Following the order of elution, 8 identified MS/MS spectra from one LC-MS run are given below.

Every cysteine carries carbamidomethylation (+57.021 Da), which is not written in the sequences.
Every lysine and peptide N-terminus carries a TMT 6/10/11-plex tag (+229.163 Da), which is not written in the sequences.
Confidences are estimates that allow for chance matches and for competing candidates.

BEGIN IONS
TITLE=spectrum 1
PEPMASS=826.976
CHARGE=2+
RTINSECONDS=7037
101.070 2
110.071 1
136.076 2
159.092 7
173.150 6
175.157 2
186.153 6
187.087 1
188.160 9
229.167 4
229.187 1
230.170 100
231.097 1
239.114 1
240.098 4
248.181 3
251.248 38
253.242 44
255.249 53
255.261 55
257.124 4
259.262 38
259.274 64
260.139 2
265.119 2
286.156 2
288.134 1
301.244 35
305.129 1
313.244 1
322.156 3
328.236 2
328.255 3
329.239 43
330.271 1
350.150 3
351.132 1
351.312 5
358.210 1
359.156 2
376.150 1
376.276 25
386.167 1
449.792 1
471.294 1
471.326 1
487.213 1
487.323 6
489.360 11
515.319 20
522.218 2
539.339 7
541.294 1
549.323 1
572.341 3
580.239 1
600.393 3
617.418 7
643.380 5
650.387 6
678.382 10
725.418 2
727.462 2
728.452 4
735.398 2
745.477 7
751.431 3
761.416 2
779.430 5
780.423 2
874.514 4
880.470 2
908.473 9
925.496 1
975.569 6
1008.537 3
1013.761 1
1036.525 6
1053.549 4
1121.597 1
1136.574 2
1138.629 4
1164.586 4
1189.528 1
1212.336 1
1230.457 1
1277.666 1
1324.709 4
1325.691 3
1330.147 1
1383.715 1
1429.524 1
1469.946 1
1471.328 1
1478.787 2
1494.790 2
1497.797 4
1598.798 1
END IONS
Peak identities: cleaved tag = 230.170, b1 = 329.239, a1 = 301.244, y1 = 376.276, b2 = 515.319, y2 = 489.360, b3 = 678.382, b5 = 908.473, y4 = 745.477, y3 = 617.418, Imm-W = 159.092, y6 = 975.569, a3 = 650.387, b6 = 1036.525, a2 = 487.323, b4 = 779.430, y7 = 1138.629, b7 = 1164.586, y4-NH3 = 728.452, y5 = 874.514, y8 = 1324.709, y3-NH3 = 600.393, a6 = 1008.537, a4 = 751.431, int. TEQ = 359.156, int. YTEQ = 522.218, Imm-Y = 136.076, Imm-Q = 101.070, b4-H2O = 761.416, y4-H2O = 727.462, y7-NH3 = 1121.597, int. EQQ = 386.167, int. TEQQ = 487.213, int. WYTE = 580.239, b8 = 1277.666
Suggested sequence: VWYTEQQIK
How sure: confident, 99%

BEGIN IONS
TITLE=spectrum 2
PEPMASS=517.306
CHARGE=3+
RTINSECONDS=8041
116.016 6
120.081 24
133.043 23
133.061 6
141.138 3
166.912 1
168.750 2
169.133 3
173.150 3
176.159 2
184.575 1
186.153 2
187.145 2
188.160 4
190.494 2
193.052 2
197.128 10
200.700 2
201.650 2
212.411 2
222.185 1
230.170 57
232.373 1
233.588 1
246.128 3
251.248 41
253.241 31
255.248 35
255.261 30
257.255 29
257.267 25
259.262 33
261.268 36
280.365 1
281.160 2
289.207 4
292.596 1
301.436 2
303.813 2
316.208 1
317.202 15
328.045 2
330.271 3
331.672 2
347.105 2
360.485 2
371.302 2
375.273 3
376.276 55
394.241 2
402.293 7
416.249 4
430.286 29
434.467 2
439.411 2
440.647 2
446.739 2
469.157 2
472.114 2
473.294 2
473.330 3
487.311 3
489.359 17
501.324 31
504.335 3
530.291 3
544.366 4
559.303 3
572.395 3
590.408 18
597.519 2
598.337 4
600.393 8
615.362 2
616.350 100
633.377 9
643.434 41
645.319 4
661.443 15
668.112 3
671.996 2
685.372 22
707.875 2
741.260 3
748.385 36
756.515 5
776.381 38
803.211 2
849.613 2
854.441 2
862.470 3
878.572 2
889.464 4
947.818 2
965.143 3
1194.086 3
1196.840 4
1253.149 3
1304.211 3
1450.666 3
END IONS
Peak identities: b4 = 616.350, cleaved tag = 230.170, y1 = 376.276, y4-H2O = 643.434, b5 = 776.381, a5 = 748.385, b3 = 501.324, b2 = 430.286, Imm-C(cam) = 133.043, y3 = 590.408, y2 = 489.359, b1 = 317.202, y4 = 661.443, a2 = 402.293, y5-H2O = 756.515, b4-H2O = 598.337, a1 = 289.207, b6 = 889.464, a3 = 473.330, y3-H2O = 572.395, int. ADC = 347.105
Suggested sequence: SIADCIATLK
How sure: confident, 99%

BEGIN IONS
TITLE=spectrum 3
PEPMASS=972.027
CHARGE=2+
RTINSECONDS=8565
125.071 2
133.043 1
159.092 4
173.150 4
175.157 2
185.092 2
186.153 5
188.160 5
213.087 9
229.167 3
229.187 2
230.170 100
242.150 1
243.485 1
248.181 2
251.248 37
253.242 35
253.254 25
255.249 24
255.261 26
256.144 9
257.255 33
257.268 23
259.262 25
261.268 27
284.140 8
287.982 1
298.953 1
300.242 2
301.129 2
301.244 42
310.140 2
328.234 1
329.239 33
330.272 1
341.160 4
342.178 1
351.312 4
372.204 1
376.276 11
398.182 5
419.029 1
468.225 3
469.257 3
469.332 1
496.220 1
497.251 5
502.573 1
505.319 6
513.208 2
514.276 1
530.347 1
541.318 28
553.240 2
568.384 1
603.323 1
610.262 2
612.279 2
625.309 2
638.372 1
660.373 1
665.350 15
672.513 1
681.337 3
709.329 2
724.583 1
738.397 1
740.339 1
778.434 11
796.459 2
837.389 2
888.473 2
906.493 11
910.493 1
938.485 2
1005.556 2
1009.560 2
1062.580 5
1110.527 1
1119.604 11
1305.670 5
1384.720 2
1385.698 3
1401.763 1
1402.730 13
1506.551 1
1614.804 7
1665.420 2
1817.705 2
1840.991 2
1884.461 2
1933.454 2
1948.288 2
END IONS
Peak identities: cleaved tag = 230.170, a1 = 301.244, b1 = 329.239, b3 = 541.318, y3 = 665.350, y10 = 1402.730, y8 = 1119.604, y1 = 376.276, y5 = 906.493, y4 = 778.434, y12 = 1614.804, y2 = 505.319, y7 = 1062.580, int. PWGG = 398.182, int. PWGGV = 497.251, Imm-W = 159.092, int. PWG = 341.160, y10-NH3 = 1385.698, int. PDPWGG = 610.262, int. PDP = 310.140, b7 = 938.485, int. PWGGVQ = 625.309, y5-H2O = 888.473, y6 = 1005.556, int. PDPWG = 553.240, int. WGG = 301.129, y10-H2O = 1384.720, int. GGVQ = 342.178, int. PDPW = 496.220, a7 = 910.493, b4 = 638.372, Imm-C(cam) = 133.043
Suggested sequence: VPDPWGGVQLCEK
How sure: confident, 99%

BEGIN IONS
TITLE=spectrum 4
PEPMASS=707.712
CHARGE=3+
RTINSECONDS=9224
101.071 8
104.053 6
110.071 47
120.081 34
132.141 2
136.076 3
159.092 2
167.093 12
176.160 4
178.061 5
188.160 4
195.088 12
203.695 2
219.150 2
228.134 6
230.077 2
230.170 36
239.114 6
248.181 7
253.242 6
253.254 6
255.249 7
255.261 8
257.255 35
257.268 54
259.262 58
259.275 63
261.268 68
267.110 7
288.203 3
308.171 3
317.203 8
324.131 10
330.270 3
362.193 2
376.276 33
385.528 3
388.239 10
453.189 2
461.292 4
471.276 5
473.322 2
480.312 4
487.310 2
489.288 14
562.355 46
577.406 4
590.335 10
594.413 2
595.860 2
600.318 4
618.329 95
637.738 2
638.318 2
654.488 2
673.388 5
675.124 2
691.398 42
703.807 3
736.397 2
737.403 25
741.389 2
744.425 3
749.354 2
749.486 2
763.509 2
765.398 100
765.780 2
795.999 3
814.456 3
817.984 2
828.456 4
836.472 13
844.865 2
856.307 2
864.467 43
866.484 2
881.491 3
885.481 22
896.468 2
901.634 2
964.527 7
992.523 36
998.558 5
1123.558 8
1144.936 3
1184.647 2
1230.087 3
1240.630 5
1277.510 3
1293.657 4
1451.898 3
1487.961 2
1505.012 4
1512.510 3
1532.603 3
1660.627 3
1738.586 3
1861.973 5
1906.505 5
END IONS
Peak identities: b5 = 765.398, b4 = 618.329, Imm-H = 110.071, y2 = 562.355, b6 = 864.467, y3 = 691.398, b7 = 992.523, cleaved tag = 230.170, Imm-F = 120.081, y1 = 376.276, a5 = 737.403, y5 = 885.481, b3 = 489.288, a6 = 836.472, int. GH = 195.088, int. GH-CO = 167.093, a4 = 590.335, int. GHE = 324.131, b2 = 388.239, b8 = 1123.558, b1 = 317.203, Imm-Q = 101.071, a7 = 964.527, int. HE = 267.110, int. HE-CO = 239.114, int. VQ = 228.134, Imm-M = 104.053, y3-H2O = 673.388, y6 = 998.558, b3-H2O = 471.276, y8-NH3 = 1240.630, y4 = 828.456, a3 = 461.292, b4-H2O = 600.318, int. LGH = 308.171, int. HEW = 453.189, Imm-W = 159.092
Suggested sequence: SATEFVQMLGHEWK
How sure: confident, 99%

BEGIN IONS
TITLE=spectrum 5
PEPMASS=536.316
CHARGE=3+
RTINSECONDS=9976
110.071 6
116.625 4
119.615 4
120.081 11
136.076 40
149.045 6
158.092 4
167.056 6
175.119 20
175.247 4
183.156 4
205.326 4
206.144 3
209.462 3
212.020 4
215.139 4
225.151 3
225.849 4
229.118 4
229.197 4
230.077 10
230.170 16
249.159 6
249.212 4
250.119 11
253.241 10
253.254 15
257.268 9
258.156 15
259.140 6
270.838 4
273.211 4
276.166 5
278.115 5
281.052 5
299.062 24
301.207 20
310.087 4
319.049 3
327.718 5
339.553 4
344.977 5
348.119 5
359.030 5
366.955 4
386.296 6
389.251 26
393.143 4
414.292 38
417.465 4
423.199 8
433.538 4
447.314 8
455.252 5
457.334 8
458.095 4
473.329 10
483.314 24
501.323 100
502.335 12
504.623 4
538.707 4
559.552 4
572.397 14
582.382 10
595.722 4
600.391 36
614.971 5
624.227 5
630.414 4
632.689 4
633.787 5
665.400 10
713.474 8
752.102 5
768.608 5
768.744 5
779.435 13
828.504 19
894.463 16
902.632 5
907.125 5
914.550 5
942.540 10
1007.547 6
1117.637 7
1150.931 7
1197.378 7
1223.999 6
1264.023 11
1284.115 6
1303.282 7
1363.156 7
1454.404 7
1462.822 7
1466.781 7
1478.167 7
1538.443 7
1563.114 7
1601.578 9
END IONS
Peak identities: b3 = 501.323, Imm-Y = 136.076, b2 = 414.292, b4 = 600.391, y3 = 389.251, b3-H2O = 483.314, y1 = 175.119, b1 = 301.207, b6 = 828.504, y7 = 894.463, cleaved tag = 230.170, y2-H2O = 258.156, a4 = 572.397, y6 = 779.435, y4 = 502.335, int. NY-CO = 250.119, b7 = 942.540, y5 = 665.400, int. DN = 230.077, a3 = 473.329, b4-H2O = 582.382, b5 = 713.474, y8 = 1007.547, y2-NH3 = 259.140, a2 = 386.296, a7 = 914.550, y2 = 276.166, int. NY = 278.115, a1 = 273.211, int. LT = 215.139, int. LD = 229.118, int. DNY = 393.143, y1-NH3 = 158.092
Suggested sequence: ALSVLDNYLLTR
How sure: confident, 99%

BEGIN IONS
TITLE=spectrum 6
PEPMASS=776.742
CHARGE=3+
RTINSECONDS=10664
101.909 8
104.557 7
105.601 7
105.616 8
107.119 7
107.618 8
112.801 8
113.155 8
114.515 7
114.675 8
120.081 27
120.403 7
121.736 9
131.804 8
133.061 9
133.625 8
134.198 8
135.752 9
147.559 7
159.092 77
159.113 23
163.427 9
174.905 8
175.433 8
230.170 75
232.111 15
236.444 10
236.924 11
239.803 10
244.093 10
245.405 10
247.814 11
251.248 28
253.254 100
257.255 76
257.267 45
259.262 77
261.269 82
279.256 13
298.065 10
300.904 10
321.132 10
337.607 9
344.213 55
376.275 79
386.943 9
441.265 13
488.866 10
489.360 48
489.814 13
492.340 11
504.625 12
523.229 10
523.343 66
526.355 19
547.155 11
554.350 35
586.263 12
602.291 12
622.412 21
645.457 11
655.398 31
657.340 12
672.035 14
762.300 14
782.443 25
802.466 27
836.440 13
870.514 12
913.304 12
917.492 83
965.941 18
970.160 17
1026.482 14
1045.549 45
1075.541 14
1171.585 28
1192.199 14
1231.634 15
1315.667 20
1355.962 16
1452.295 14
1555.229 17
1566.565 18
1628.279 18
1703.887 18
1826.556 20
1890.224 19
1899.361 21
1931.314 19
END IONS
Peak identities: b6 = 917.492, y1 = 376.275, Imm-W = 159.092, cleaved tag = 230.170, y2 = 523.343, b1 = 344.213, b7 = 1045.549, b3 = 554.350, b4 = 655.398, b5 = 802.466, Imm-F = 120.081, y4 = 782.443, y3 = 622.412, a3 = 526.355, b8 = 1231.634, b2 = 441.265
Suggested sequence: NPITFDQWSVECVFK
How sure: confident, 99%

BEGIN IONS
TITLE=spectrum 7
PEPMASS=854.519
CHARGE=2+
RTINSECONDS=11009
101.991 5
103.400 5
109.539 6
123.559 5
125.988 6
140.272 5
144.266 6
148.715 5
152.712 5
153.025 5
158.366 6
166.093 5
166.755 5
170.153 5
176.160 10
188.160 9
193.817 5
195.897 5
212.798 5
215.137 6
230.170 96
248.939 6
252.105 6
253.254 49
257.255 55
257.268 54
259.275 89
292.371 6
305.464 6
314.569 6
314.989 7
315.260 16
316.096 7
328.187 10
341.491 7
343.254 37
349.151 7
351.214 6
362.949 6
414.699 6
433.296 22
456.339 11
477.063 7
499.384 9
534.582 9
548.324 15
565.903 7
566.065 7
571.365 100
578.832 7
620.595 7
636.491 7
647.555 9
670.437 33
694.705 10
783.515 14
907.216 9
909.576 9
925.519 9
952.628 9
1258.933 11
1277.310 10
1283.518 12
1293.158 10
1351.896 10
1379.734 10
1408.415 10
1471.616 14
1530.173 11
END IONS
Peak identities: b3 = 571.365, cleaved tag = 230.170, b1 = 343.254, b4 = 670.437, y2 = 433.296, a1 = 315.260, y3 = 548.324, b5 = 783.515, b2 = 456.339, int. IDV = 328.187, y6 = 925.519
Suggested sequence: LIDVIYTLDGK
How sure: confident, 99%

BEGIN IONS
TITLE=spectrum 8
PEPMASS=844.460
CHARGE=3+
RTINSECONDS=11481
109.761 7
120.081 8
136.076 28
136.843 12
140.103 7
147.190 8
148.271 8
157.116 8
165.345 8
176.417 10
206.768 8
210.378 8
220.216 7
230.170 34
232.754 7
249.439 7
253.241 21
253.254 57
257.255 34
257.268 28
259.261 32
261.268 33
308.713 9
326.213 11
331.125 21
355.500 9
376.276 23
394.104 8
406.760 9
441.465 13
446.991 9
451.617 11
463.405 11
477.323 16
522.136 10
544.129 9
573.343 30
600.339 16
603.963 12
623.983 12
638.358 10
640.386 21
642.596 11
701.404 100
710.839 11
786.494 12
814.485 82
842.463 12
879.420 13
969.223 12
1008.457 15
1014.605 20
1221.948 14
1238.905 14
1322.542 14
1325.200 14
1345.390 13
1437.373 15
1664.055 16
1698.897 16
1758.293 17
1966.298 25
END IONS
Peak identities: b4 = 701.404, b5 = 814.485, cleaved tag = 230.170, b3 = 573.343, Imm-Y = 136.076, y1 = 376.276, y3 = 640.386, int. TGGD = 331.125, b7 = 1014.605, y2 = 477.323, a5 = 786.494
Suggested sequence: LTEQLISAITGGDYEAYTK
How sure: fairly confident, 90%

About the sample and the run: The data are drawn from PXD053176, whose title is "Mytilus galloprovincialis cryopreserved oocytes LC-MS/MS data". The biological material was derived from Mytilus galloprovincialis. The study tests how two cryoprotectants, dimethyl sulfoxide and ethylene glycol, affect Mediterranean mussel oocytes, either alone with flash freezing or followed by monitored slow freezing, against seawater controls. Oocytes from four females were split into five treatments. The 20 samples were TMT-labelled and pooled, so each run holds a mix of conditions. Conditions of this sample: material: oocytes; multiplexed conditions: seawater control, DMSO 1.5 M, ethylene glycol 1.5 M, each cryoprotectant with flash freezing or monitored slow freezing; fraction: 6. The sample was digested using trypsin. The measurements were made on LTQ Orbitrap Elite.